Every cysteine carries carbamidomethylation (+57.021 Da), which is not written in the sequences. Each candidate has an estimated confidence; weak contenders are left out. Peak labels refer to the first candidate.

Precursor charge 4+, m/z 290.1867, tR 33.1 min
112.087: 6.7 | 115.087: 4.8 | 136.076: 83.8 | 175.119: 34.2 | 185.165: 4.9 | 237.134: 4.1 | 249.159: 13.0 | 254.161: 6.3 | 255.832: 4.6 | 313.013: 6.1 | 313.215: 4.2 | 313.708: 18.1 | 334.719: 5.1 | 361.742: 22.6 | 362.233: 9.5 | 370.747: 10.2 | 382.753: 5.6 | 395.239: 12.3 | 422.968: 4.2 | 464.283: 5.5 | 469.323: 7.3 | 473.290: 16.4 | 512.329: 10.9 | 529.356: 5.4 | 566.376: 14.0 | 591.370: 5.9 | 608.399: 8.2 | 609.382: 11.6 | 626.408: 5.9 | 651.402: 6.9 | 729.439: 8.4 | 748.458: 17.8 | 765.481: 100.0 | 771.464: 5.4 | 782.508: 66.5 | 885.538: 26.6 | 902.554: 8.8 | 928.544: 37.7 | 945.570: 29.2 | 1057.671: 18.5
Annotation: nothing assigned
Potential peptides: none found
Measured neutral mass: 1156.718 Da

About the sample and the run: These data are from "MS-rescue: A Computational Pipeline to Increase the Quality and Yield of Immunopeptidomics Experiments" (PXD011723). The specimen is from Homo sapiens. Measurement was carried out with no protease digestion. Instrument = Orbitrap Fusion Lumos.